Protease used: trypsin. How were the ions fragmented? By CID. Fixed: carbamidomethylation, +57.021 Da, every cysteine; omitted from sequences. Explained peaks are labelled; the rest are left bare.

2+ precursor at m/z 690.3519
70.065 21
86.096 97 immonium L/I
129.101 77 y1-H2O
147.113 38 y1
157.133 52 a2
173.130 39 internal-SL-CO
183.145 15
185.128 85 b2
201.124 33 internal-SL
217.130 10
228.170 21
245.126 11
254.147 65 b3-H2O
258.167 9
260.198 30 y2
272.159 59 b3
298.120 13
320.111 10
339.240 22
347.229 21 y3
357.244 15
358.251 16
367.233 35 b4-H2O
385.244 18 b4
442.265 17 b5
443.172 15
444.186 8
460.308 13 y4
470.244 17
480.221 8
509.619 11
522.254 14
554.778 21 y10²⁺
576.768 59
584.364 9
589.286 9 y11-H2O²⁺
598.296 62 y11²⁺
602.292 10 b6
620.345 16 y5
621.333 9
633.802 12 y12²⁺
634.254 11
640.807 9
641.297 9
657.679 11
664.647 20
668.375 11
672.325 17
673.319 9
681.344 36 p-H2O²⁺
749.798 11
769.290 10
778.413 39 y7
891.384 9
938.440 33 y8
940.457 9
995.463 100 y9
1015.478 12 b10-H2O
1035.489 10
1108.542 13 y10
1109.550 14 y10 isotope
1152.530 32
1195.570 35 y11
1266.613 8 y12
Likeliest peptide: LASLGCSACLSLK [firm, 99%]
Modifications: only the fixed ones
Chemical formula: C57H102N16O19S2
Error: -4.1 ppm
Share of listed intensity explained: 69%
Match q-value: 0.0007